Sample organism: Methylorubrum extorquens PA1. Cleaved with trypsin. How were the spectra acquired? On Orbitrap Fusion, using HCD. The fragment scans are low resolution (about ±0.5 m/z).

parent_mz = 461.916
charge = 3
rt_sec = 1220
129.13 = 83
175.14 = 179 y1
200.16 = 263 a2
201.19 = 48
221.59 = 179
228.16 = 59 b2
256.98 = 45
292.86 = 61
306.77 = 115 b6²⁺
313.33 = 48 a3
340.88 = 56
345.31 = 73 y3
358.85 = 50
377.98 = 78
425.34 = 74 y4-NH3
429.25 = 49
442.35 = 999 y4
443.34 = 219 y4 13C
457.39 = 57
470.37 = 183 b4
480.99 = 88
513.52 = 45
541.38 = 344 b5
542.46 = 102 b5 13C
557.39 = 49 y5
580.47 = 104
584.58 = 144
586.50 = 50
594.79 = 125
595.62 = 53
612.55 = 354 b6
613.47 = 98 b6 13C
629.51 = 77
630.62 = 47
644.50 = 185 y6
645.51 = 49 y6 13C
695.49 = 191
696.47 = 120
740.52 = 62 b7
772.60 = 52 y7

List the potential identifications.
ARIEAAQSDPAVR
Certainty: 99%

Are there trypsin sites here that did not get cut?
Uncut after R2; total 1.

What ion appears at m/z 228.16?
m/z 228.16 is identified as b2, representing the first 2 residues (AR), charge 1+.

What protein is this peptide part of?
Carbamoyl phosphate synthase large chain (carB, A0AAX3WIG1), residues 167 to 179.